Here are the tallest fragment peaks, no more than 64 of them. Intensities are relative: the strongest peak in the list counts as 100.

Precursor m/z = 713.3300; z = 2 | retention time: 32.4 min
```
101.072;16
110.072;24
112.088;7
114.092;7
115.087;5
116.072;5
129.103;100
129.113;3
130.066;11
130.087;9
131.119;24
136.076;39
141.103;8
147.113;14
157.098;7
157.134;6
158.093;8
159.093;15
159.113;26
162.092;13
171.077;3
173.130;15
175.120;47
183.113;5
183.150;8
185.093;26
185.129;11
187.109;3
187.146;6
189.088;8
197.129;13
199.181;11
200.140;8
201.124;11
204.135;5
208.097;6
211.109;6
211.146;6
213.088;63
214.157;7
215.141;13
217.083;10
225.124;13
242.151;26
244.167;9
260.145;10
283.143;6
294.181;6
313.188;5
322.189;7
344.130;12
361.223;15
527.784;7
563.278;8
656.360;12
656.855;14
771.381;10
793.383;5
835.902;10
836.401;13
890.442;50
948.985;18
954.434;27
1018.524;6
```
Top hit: PDMKPSM[Oxidation]FDVSR - 60%
Observed mass: 1424.645 Da
Explained peaks: 175.12 (y1); 361.22 (y3); 954.43 (y8); 213.09 (b2); 344.13 (b3); 158.09 (y1-NH3); 793.38 (y7-CH4SO); 890.44 (y8-CH4SO); 185.09 (a2); 313.19 (KPS internal); 112.09 (Imm-R-NH3); 129.11 (Imm-R)

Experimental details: Sample source (organism): Homo sapiens. Experimental condition: strain: HEK293T; material: mitochondrial lysate pull-down; treatment: bait: TRAP1 wild type. Proteins were subjected to digestion with trypsin. The measurements used Q Exactive as the mass spectrometer and HCD for fragmentation.